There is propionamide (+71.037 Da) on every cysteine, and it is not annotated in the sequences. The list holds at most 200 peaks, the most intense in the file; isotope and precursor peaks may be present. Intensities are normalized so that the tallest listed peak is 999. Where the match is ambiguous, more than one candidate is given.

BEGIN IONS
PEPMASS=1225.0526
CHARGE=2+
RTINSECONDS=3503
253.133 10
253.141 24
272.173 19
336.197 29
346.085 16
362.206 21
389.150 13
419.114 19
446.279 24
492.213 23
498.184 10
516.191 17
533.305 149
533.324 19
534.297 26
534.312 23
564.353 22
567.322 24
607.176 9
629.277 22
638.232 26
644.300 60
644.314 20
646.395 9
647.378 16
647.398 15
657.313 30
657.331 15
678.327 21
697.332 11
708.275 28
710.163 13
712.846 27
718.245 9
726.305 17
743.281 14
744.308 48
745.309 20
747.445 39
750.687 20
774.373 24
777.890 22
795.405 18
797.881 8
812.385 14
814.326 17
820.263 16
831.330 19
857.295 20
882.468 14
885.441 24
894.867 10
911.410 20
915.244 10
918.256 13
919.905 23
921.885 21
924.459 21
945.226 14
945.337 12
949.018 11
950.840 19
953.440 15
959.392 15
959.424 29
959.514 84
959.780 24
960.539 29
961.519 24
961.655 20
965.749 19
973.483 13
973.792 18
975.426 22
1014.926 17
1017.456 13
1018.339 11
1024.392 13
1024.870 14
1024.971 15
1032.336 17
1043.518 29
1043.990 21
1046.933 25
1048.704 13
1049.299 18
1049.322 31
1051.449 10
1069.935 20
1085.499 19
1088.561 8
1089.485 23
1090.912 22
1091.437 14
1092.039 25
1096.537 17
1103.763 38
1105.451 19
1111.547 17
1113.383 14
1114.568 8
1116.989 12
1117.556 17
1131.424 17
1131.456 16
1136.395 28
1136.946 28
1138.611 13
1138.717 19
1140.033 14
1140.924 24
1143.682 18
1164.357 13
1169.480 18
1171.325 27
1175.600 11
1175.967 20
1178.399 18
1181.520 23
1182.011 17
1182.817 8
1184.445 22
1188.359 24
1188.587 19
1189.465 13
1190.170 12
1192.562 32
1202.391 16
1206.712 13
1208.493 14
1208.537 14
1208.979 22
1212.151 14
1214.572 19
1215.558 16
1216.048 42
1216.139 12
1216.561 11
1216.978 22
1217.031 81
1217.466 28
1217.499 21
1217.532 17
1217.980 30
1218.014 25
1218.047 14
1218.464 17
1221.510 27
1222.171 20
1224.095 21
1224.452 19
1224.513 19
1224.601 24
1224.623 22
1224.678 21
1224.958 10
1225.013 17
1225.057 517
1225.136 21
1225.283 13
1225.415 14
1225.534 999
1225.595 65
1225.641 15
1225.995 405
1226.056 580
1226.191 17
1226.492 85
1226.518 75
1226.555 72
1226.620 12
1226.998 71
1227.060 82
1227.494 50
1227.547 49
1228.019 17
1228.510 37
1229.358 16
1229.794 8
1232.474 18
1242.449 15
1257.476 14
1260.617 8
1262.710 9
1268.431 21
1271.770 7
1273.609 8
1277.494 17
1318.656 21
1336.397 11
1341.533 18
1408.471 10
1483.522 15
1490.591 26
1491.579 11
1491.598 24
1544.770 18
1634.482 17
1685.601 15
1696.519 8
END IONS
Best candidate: DGVEDIDSQGDGSSQPDTISIASR
Est. probability: 90%
Modified residues: none; Formula: C97H157N29O45; Calculated mass: 2448.0888 Da; Error: +0.7 ppm; Intensity explained: 18%; Bonds covered: 13 of 23; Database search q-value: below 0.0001; Protein match: Kalirin (KALRN, O60229); Residues: 1610-1633; Taxon: Homo sapiens; Stretches of unproven order: D1-V3, G10-D11, G12-Q15, P16-D17, I21-R24
Annotation:
446.28	y4
533.31	y5 +S
646.40	y6 +I
747.45	y7 +T
959.51	y9 +PD
1318.66	y13
1024.97	y20 2+
1089.49	y21 2+ +E
516.19	b5
629.28	b6 +I
744.31	b7 +D
831.33	b8 +S
959.39	b9 +Q
1131.42	b11 +GD
1490.59	b15
498.18	b5-H2O
726.31	b7-H2O
1257.48	b13-H2O
1216.05	prec-H2O 2+
1225.06	prec 2+
534.31	y5 iso1
745.31	b7 iso1
1491.60	b15 iso1

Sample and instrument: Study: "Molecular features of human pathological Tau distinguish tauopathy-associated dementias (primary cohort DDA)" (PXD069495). Sample origin: Homo sapiens. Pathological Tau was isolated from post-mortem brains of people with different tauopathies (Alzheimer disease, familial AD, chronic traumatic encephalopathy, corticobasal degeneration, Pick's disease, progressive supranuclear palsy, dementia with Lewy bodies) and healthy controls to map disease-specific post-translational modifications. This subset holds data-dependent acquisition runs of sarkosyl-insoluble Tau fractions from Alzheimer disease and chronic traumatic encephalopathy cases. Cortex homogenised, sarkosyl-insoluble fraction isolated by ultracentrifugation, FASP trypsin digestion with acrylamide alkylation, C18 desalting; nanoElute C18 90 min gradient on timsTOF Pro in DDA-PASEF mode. Recorded for this sample: material: cerebral cortex; clinical group: chronic traumatic encephalopathy; extract: sarkosyl-insoluble fraction. Peptides were generated by digestion with trypsin. The measurements were made on timsTOF Pro.